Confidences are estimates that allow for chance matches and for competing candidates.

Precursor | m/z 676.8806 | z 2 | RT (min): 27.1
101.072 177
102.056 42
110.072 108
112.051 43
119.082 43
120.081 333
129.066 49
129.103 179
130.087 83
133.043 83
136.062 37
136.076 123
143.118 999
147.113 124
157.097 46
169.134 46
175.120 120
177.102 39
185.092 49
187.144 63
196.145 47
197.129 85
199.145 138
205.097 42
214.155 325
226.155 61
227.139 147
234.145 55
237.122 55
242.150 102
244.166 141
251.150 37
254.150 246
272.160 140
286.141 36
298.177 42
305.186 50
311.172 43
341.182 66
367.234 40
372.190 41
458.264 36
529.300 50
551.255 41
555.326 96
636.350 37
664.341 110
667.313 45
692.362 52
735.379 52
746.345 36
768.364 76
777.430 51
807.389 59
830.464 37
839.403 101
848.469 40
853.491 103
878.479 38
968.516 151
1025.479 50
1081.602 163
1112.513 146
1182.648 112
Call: [Carbamidomethyl]-ITIDGLQHLASK
ID confidence: fairly high, 85%
Next best: -
Modifications: carbamidomethylation on the N-terminus | Formula: C59H101N17O19 | Calculated monoisotopic mass: 1351.7460 Da | Mass error: +0.5 ppm | Intensity explained: 54% | Bonds covered: 8 of 11 | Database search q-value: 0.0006 | Observed mass: 1351.747 Da
Marked peaks: 101.072: Imm-Q; 110.072: Imm-H; 129.103: y1-H2O; 130.087: y1-NH3; 143.118: a1; 147.113: y1; 214.155: int. LQ-CO; 234.145: y2; 242.150: int. LQ; 244.166: a2; 251.150: int. HL; 254.150: b2-H2O; 272.160: b2; 286.141: int. IDG; 305.186: y3; 367.234: b3-H2O; 555.326: y5; 853.491: y8; 968.516: y9; 1081.602: y10; 1182.648: y11

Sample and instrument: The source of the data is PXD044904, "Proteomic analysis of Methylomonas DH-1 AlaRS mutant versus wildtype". The sample originates from Methylomonas sp. Experimental condition: strain: DH-1; material: cells; medium: nitrate mineral salts medium with 20% methane. Protein digestion was performed with trypsin. Fragmentation: HCD; instrument: Q Exactive Plus.